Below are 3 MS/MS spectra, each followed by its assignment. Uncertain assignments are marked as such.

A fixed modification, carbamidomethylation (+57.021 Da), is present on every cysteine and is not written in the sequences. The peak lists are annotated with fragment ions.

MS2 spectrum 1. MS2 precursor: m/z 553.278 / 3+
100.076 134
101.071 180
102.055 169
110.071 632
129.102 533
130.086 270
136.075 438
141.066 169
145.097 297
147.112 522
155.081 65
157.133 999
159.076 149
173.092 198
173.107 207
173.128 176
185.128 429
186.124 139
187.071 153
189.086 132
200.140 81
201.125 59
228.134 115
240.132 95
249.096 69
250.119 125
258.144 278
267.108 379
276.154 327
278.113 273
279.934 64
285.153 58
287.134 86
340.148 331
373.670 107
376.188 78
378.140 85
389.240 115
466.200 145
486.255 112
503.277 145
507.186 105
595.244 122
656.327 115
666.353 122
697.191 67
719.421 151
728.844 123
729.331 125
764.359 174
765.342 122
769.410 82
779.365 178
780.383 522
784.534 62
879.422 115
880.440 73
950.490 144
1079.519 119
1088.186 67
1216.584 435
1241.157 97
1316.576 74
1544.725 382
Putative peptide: not identified

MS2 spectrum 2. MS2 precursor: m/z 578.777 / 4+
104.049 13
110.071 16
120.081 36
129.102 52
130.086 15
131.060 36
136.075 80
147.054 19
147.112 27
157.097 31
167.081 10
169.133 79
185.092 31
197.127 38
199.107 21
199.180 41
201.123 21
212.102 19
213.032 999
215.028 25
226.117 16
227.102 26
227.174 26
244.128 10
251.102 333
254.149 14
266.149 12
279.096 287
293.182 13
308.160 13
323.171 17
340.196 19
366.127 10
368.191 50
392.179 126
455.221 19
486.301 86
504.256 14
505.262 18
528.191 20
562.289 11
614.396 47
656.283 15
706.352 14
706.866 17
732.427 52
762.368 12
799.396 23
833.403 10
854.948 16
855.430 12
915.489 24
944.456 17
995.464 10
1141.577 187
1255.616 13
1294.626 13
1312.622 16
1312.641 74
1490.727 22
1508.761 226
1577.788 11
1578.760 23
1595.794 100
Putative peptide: unidentified

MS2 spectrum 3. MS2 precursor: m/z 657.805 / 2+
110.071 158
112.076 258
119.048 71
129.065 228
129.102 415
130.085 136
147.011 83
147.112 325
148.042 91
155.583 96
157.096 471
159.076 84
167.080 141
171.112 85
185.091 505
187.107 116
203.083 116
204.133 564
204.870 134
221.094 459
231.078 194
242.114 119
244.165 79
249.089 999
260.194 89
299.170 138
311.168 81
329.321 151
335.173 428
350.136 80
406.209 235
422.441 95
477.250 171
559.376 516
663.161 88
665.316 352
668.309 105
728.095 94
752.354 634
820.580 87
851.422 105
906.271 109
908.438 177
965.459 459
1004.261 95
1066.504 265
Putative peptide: not identified

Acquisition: Organism: Saccharomycopsis capsularis. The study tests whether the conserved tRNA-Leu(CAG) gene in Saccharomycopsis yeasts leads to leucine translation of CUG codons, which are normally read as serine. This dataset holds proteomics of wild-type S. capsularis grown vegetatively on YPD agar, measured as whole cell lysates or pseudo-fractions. Digest: trypsin. Run on Q Exactive. Peaks come from MaxQuant's processed lists, in which most multiply charged fragments are given as 1+.